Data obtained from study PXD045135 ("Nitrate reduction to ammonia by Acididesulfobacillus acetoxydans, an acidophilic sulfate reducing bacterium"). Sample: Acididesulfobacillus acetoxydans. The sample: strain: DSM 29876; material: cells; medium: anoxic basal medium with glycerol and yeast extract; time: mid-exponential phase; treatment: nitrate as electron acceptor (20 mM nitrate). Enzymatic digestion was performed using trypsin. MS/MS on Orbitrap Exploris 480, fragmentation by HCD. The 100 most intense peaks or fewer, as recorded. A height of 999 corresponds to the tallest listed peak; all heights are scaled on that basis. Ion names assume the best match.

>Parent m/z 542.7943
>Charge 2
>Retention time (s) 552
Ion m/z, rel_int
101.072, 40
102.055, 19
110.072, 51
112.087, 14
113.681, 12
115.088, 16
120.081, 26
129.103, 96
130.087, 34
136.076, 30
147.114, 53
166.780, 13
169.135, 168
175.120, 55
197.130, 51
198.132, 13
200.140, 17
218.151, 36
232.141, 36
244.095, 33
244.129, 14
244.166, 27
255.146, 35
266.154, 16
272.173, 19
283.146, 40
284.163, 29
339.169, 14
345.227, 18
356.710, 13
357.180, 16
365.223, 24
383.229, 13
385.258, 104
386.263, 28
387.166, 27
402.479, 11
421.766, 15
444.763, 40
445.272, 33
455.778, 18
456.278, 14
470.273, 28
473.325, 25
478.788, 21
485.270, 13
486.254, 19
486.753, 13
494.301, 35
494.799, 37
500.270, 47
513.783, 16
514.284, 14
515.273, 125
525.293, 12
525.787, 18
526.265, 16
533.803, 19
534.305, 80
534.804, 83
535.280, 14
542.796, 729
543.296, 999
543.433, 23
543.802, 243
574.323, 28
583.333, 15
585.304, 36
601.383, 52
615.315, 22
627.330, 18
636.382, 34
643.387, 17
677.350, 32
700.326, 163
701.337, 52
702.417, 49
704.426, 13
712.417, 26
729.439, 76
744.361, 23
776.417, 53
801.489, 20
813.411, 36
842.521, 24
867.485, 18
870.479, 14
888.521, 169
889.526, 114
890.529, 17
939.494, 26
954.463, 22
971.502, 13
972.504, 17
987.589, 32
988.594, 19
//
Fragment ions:
542.796,p²⁺
700.326,b6
385.258,y3
175.120,y1
585.304,b5
813.411,b7
255.146,y2-NH3
470.273,b4
386.263,y3 isotope
744.361,y6
954.463,y8-NH3
615.315,y5
486.254,y8²⁺
272.173,y2
102.055,Imm-E
112.087,Imm-R-NH3
971.502,y8
486.753,y8²⁺ isotope
Proposed sequence: LAREDDLPR (0.99)
PTMs: none; Chemical formula: C45H77N15O16; Mass error: +6.2 ppm; Matched intensity: 26%; Backbone bonds with an ion: 7 of 8; Protein: Gcn5-related N-acetyltransferase (GNAT) domain protein (DEACI_1838, A0A8S0Y2U0); Position in protein: 16-24; Protein's organism: Acididesulfobacillus acetoxydans; Neutral mass: 1083.574 Da